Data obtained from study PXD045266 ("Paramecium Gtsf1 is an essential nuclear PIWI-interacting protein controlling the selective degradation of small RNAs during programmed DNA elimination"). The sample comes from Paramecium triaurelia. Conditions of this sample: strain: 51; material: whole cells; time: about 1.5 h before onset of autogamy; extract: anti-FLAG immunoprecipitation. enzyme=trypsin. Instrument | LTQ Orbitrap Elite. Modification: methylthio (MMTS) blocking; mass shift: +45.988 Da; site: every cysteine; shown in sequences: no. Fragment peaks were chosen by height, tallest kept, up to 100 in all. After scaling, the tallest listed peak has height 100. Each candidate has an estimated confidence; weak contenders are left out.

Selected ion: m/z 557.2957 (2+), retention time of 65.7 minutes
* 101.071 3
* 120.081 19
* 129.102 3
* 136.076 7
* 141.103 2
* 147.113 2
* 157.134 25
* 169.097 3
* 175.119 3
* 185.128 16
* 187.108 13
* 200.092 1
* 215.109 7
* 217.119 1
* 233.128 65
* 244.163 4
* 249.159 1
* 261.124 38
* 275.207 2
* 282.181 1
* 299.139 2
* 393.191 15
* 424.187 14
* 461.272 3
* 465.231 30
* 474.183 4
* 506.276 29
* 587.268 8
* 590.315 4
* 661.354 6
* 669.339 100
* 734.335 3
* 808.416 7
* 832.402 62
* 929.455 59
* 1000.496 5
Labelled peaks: 136.076 immonium Y, 141.103 int. AP-CO, 157.134 a2, 169.097 int. AP, 175.119 y1, 185.128 b2, 233.128 int. PY-CO, 261.124 int. PY, 282.181 b3, 393.191 y3, 424.187 int. PYY, 465.231 y7^2+, 506.276 y4, 669.339 y5, 832.402 y6, 929.455 y7, 1000.496 y8
Ranked matches: {"LAPYYIMSR": 0.90}
Chemical formula: C52H80N12O13S
Calculated mass: 1112.5689 Da
Share of listed intensity explained: 84%
Bonds covered: 7 of 8
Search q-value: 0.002
Observed mass: 1112.577 Da
Order not shown by the fragments: M7-S8